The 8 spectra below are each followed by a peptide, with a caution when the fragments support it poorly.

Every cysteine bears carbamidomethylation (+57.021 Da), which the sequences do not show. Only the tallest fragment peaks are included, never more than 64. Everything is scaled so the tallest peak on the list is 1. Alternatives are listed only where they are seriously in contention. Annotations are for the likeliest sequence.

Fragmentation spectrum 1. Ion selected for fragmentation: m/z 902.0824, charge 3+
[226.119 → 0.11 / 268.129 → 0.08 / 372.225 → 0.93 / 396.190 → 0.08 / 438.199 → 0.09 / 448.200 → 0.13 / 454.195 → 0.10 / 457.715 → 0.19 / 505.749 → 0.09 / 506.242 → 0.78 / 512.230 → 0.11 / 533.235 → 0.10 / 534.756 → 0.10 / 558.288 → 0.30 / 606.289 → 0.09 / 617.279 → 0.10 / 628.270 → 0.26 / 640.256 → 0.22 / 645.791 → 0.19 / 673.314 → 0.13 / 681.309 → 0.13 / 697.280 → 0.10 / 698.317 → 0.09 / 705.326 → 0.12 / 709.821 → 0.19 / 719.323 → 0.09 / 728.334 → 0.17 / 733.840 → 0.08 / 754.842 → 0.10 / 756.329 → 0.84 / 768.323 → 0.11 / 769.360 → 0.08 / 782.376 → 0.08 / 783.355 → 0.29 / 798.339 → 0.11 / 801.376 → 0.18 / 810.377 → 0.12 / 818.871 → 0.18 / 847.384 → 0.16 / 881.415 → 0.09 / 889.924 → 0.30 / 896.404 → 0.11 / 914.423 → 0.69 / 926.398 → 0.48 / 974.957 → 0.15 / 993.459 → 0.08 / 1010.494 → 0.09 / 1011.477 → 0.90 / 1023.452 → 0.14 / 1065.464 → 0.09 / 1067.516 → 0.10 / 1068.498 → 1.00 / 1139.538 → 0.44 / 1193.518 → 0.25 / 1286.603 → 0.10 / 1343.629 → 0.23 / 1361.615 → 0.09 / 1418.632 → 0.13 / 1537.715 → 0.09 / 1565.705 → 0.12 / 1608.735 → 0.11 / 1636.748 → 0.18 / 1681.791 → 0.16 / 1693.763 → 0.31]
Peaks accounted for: none
Assignment: unidentified

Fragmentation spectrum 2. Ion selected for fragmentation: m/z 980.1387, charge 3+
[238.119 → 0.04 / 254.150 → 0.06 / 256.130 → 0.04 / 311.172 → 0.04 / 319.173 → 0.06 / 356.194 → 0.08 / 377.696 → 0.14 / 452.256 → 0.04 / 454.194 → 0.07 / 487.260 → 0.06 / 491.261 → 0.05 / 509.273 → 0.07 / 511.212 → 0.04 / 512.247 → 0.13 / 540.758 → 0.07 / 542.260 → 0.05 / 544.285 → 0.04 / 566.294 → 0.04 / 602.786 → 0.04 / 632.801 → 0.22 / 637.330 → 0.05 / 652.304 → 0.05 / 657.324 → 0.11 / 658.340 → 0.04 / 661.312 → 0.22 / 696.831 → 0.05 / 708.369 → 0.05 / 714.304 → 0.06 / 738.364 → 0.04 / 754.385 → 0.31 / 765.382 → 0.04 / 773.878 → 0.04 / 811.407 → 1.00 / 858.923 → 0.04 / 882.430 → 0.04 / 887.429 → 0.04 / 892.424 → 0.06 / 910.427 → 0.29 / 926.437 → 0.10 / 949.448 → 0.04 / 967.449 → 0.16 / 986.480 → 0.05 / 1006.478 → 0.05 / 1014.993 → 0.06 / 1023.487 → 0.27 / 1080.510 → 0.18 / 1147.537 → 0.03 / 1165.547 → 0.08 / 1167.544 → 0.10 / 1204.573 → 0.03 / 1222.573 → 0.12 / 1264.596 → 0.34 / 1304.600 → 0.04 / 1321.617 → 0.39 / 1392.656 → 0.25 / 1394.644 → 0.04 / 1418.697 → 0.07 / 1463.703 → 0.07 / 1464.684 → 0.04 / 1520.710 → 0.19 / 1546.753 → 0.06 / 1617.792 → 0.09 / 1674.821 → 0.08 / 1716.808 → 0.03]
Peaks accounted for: none
Assignment: unidentified

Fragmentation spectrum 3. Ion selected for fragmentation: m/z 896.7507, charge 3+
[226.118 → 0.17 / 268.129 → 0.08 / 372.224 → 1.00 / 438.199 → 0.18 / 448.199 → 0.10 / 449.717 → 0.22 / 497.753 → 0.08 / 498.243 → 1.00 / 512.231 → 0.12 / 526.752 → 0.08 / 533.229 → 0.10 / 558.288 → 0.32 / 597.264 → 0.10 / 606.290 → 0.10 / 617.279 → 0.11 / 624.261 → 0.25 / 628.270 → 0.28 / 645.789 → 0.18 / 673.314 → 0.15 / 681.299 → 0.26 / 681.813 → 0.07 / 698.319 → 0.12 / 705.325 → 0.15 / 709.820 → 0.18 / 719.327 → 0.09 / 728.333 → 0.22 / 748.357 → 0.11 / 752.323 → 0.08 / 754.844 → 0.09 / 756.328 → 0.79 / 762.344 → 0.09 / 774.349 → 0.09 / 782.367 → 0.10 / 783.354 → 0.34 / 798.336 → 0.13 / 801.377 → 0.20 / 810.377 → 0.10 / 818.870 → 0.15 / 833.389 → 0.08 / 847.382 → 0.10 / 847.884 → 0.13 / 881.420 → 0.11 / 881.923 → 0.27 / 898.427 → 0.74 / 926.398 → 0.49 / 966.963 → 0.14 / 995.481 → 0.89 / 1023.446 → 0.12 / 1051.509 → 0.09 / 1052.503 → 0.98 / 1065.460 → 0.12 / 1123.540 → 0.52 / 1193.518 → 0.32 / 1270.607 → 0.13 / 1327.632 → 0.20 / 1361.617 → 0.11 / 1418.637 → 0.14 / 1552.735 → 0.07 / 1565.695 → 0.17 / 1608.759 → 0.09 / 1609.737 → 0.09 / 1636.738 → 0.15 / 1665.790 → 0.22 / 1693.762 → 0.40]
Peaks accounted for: none
Assignment: unidentified

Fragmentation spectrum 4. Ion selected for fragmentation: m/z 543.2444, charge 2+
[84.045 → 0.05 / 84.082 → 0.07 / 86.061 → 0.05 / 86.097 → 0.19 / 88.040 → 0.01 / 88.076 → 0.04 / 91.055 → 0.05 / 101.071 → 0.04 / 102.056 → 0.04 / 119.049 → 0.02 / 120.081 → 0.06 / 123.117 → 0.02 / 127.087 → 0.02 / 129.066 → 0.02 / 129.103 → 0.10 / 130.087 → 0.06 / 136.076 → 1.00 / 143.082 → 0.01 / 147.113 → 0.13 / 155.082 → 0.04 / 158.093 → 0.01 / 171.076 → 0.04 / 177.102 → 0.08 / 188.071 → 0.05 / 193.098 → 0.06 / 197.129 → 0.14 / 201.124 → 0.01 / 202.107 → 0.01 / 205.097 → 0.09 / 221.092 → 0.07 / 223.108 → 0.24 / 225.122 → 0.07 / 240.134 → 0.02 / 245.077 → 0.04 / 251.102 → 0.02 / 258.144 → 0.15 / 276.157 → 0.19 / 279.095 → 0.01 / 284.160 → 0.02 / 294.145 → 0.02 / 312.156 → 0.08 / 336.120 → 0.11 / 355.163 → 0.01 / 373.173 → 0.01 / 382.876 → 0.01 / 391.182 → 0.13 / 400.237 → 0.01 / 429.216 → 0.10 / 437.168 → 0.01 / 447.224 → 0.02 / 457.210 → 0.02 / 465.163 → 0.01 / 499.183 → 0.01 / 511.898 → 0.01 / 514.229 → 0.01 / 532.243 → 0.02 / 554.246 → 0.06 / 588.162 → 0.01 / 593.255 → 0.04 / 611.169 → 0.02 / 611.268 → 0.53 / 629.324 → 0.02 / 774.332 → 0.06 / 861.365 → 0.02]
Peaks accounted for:
147.11	y1
276.16	y2
391.18	y3
554.25	y4
611.27	y5
774.33	y6
861.37	y7
225.12	b2
312.16	b3
532.24	b5
129.10	y1-H2O
130.09	y1-NH3
258.14	y2-H2O
373.17	y3-H2O
593.26	y5-H2O
294.15	b3-H2O
457.21	b4-H2O
514.23	b5-H2O
84.05	a1
197.13	a2
284.16	a3
193.10	int YG-CO
201.12	int LS
221.09	int YG
223.11	int SY-CO
245.08	int DE
251.10	int SY
279.10	int YD
336.12	int GYD
465.16	int GYDE
499.18	int YGYD
84.08	immonium K-NH3
86.10	immonium L/I
88.04	immonium D
101.07	immonium Q
102.06	immonium E
136.08	immonium Y
Assignment: [Ammonia-loss]-QLSYGYDEK (confidence 99%)

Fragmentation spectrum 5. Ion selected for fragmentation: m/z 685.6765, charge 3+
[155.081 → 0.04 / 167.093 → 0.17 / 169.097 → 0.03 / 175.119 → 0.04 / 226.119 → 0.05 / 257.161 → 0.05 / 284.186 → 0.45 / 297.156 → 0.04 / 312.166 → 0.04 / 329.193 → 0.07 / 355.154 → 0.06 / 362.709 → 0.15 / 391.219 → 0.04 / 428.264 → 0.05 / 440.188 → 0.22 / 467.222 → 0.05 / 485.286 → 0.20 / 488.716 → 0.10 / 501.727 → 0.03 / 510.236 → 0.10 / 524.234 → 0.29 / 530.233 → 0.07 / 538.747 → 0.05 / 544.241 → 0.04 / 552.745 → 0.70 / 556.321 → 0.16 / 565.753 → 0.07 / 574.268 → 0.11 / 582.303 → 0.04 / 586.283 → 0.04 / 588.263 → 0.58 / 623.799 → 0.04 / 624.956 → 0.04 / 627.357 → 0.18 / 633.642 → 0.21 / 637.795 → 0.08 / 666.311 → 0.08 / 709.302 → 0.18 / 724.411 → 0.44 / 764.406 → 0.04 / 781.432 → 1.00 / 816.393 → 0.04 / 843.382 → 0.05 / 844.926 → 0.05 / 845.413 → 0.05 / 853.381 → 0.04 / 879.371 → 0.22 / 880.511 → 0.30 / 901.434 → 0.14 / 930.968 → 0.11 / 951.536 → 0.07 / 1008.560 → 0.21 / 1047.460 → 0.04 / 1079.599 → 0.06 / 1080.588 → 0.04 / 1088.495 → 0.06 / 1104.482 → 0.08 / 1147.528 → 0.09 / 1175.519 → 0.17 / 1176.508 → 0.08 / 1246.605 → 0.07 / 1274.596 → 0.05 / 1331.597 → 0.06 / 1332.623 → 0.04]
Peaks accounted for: none
Assignment: unknown

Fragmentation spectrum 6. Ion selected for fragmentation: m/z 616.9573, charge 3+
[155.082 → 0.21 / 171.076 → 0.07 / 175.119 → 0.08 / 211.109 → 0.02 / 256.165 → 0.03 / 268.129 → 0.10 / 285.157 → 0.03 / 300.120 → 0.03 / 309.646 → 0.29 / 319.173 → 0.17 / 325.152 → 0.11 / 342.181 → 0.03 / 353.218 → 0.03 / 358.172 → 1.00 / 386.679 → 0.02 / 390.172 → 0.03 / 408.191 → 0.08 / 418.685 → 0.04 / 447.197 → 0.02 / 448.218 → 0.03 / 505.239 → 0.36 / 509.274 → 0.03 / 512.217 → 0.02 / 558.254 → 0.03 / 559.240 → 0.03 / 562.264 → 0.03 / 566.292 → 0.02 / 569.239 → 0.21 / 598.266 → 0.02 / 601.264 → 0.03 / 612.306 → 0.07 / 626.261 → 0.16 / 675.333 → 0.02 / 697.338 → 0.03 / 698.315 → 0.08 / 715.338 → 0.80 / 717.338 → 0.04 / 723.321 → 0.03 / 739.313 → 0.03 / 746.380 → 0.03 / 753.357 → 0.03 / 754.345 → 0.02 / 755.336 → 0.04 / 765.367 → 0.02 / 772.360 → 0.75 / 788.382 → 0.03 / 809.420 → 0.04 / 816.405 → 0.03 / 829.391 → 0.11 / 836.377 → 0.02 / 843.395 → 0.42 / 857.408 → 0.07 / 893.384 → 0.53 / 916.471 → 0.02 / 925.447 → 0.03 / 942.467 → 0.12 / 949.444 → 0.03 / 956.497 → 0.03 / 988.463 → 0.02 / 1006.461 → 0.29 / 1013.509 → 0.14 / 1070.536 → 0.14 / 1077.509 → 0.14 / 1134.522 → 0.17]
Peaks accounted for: none
Assignment: not identified

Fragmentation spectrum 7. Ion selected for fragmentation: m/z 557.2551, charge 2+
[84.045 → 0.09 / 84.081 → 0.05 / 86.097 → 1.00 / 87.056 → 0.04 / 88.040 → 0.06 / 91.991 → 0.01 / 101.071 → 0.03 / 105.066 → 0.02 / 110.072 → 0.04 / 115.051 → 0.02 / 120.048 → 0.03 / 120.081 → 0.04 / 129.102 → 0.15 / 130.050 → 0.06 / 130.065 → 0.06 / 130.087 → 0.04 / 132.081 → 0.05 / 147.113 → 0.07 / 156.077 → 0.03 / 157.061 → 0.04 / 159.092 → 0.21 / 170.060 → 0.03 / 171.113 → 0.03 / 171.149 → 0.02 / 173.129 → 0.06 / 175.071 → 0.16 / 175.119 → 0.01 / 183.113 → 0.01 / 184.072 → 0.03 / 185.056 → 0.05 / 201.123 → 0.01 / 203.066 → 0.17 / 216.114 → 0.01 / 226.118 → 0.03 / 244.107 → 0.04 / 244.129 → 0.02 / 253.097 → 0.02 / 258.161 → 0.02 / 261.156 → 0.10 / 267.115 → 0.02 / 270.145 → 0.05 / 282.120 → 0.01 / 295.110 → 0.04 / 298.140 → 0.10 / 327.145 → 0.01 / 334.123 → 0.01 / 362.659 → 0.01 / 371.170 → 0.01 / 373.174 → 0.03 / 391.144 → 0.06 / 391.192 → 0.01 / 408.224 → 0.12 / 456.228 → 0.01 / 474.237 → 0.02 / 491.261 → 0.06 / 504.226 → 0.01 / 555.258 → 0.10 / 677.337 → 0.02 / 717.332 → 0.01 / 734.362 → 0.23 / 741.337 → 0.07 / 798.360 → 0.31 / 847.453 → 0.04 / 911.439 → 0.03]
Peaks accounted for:
147.11	y1
261.16	y2
408.22	y3
555.26	y4
741.34	y5
371.17	y5++
798.36	y6
911.44	y7
456.23	y7++
203.07	b2
373.17	b4
129.10	y1-H2O
130.09	y1-NH3
244.13	y2-NH3
491.26	y4-CH4SO
677.34	y5-CH4SO
362.66	y5-NH3++
734.36	y6-CH4SO
847.45	y7-CH4SO
185.06	b2-H2O
298.14	b3-H2O
88.04	a1
175.07	a2
171.11	int LG
173.13	int SL-CO
183.11	int SL-H2O
201.12	int SL
216.11	int GW-CO
244.11	int GW
267.12	int M[Oxidation]F-CO
295.11	int M[Oxidation]F
334.12	int WM[Oxidation]
391.14	int GWM[Oxidation]
504.23	int LGWM[Oxidation]
84.08	immonium K-NH3
86.10	immonium L/I
87.06	immonium N
120.08	immonium F
159.09	immonium W
Assignment: DSLGWM[Oxidation]FNK (confidence 99%)

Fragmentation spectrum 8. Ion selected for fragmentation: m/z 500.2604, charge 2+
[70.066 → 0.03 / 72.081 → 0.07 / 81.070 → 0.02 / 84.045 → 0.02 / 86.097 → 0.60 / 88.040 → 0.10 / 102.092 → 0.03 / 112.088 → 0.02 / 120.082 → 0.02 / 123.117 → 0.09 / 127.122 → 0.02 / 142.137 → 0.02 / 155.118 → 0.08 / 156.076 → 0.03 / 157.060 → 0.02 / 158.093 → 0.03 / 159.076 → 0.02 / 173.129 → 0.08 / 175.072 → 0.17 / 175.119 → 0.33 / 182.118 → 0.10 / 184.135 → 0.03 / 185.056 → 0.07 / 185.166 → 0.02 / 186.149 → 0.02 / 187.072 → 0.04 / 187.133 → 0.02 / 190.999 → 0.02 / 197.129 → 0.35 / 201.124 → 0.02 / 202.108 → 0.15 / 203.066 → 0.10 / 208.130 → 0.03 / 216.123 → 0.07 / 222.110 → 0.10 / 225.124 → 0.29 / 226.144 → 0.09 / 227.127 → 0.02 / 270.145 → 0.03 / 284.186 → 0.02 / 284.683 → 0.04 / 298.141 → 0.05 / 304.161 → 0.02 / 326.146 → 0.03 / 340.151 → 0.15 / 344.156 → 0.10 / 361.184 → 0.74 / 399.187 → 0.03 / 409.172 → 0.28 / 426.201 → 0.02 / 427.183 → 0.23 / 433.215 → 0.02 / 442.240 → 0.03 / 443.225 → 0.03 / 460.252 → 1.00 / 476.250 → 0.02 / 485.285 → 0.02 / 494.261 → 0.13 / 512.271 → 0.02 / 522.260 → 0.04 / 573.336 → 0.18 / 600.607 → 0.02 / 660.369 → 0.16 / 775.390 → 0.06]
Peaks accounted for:
175.12	y1
304.16	y2
361.18	y3
460.25	y4
573.34	y5
660.37	y6
775.39	y7
225.12	b2
340.15	b3
427.18	b4
158.09	y1-NH3
344.16	y3-NH3
442.24	y4-H2O
443.23	y4-NH3
409.17	b4-H2O
522.26	b5-H2O
84.05	a1
197.13	a2
399.19	a4
159.08	int GE-CO
173.13	int SI-CO
175.07	int DS-CO
185.06	int DS-H2O
187.07	int GE
201.12	int SI
203.07	int DS
72.08	immonium V
86.10	immonium L/I
88.04	immonium D
112.09	immonium R-NH3
Assignment: [Ammonia-loss]-QLDSIVGER (confidence 99%)

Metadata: Gels lysed in RIPA buffer, SDS-PAGE, collagen-weight gel bands sliced, reduced/alkylated, in-gel trypsin digestion, C18 StageTip desalting; nanoLC (Dionex Ultimate 3000) reversed-phase on Orbitrap Q Exactive; searched against bovine, rat and human proteomes. Spectrometer: Q Exactive.